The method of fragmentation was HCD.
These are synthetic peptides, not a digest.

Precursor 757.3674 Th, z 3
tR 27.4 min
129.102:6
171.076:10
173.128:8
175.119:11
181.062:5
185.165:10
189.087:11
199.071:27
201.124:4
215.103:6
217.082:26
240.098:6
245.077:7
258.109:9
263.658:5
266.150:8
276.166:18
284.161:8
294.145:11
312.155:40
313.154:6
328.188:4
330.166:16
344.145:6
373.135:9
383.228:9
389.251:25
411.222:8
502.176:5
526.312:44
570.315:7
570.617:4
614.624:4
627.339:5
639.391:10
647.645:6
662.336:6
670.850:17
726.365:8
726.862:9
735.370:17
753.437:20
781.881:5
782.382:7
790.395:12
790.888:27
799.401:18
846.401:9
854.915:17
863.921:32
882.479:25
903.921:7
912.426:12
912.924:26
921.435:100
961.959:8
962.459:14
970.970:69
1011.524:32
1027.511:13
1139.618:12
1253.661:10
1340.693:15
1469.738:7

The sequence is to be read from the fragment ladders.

Taking the precursor at m/z 757.3674 with its charge of 3+, we get a neutral mass of 2269.080 Da.

In the y series, reading runs from the C-terminus and begins at water plus a proton (19.018):
y1 175.119: +156.101 = R
y2 276.166: +101.047 = T
y3 389.251: +113.085 = L/I
y4 526.312: +137.061 = H
y5 639.391: +113.079 = L/I
y6 753.437: +114.046 = N
y7 882.479: +129.042 = E
y8 1011.524: +129.045 = E
y9 1139.618: +128.094 = K
y10 1253.661: +114.043 = N
y11 1340.693: +87.032 = S
y12 1469.738: +129.045 = E
Whole peptide (MH+) minus the last y ion: 800.35 = an open gap

In the b series, reading runs from the N-terminus and begins at a proton (1.007):
b2 217.082: +216.075 = a gap (could be D + T, or E + S, in either order)
b3 330.166: +113.084 = L/I

The complement of y 1469.738 lies 471.19 from b 330.166: an open gap

From these steps alone: <216.075>L<471.19>ESNKEENLHLTR. Mass does not tell L from I, so L stands for either.

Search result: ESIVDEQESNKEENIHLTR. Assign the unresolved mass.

The gap of 216.075 is ES, calculated 216.075.
The gap of 471.19 is VDEQ, calculated 471.197.
Whole peptide: calculated 2269.082 Da, measured 2269.080.

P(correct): 99%
Matched peaks: [(173.128, "SI-CO internal"), (175.119, "y(1)"), (189.087, "a(2)"), (199.071, "b(2)-H2O"), (201.124, "SI internal"), (215.103, "VD internal"), (217.082, "b(2)"), (240.098, "EQ-H2O internal"), (245.077, "DE internal"), (258.109, "EQ internal"), (263.658, "y(4)^2+"), (276.166, "y(2)"), (312.155, "b(3)-H2O"), (328.188, "IVD internal"), (330.166, "b(3)"), (344.145, "VDE internal"), (373.135, "DEQ internal"), (389.251, "y(3)"), (411.222, "b(4)-H2O"), (502.176, "DEQE internal"), (526.312, "y(4)"), (570.315, "y(9)^2+"), (627.339, "y(10)^2+"), (639.391, "y(5)"), (647.645, "y(16)^3+"), (662.336, "y(11)-NH3^2+"), (670.850, "y(11)^2+"), (726.365, "y(12)-H2O^2+"), (726.862, "y(12)-NH3^2+"), (735.370, "y(12)^2+"), (753.437, "y(6)"), (790.395, "y(13)-H2O^2+"), (790.888, "y(13)-NH3^2+"), (799.401, "y(13)^2+"), (854.915, "y(14)-H2O^2+"), (863.921, "y(14)^2+"), (882.479, "y(7)"), (912.426, "y(15)-H2O^2+"), (912.924, "y(15)-NH3^2+"), (921.435, "y(15)^2+"), (961.959, "y(16)-H2O^2+"), (962.459, "y(16)-NH3^2+"), (970.970, "y(16)^2+"), (1011.524, "y(8)"), (1027.511, "y(17)^2+"), (1139.618, "y(9)"), (1253.661, "y(10)"), (1340.693, "y(11)"), (1469.738, "y(12)")]